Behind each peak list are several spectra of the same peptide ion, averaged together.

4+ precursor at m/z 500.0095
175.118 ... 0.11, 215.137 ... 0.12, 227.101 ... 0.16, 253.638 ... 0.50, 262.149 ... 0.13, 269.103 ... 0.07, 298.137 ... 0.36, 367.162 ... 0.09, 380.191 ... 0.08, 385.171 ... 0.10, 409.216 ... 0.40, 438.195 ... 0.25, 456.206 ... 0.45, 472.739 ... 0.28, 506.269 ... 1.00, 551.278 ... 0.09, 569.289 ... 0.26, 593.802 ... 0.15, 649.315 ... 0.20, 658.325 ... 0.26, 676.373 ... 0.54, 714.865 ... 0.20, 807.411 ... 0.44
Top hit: TGPEAILELEHMGLPFSR
Probability correct: 99%
Could also be: none found
Matched intensity: 98%; Bond coverage: 12 of 17; From protein: Succinate dehydrogenase flavoprotein subunit (sdhA, P0AC41); Protein's organism: Escherichia coli; Residues the ladder does not order: T1-E4, L9-E10, G13-L14
Peak labels: 175.118: y1, 227.101: int(PE), 253.638: y4^2+, 262.149: y2, 269.103: int(HM), 298.137: int(PEA), 367.162: b4-18, 380.191: int(LEH), 385.171: b4, 409.216: y3, 438.195: b5-18, 456.206: b5, 472.739: y8^2+, 506.269: y4, 551.278: b6-18, 569.289: b6, 593.802: y10^2+, 649.315: y11-18^2+, 658.325: y11^2+, 676.373: y6, 714.865: y12^2+, 807.411: y7

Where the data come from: Biological source: Escherichia coli. Ion dissociation was performed by HCD.